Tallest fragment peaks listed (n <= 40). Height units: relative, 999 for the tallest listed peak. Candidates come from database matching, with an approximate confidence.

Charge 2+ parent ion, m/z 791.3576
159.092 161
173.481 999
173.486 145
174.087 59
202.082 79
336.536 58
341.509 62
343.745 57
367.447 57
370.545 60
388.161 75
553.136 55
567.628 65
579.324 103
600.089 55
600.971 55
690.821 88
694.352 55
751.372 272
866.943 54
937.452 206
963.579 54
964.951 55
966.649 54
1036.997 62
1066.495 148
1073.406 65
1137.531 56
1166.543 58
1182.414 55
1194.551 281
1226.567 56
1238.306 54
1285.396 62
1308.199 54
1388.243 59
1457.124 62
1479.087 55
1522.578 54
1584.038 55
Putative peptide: NSWGAEWGDAGYIR
Confidence: confident
Alternative assignments: n/a
Mods: none; Formula: C71H96N20O22; Share of listed intensity explained: 38%; Bonds covered: 8 of 13; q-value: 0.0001; From protein: Uncharacterized protein (CHLRE_09g407700v5, A0A2K3DFE4); Protein positions: 318-331; Species: Chlamydomonas reinhardtii; Residues the ladder does not order: N1-S2, A10-R14
Peak labels: 159.092 [imm W]; 174.087 [a2]; 202.082 [b2]; 388.161 [b3]; 579.324 [y5]; 690.821 [y12(2+)]; 694.352 [y6]; 751.372 [y7]; 937.452 [y8]; 1066.495 [y9]; 1137.531 [y10]; 1194.551 [y11]

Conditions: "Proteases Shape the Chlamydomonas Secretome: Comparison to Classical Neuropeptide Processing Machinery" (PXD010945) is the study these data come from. Derived from Chlamydomonas reinhardtii. Recorded for this sample: material: soluble secretome of mating gametes; extract: SDS-PAGE gel slice, tryptic digest. Proteins were digested with trypsin. Fragmentation: HCD; instrument: Orbitrap Fusion.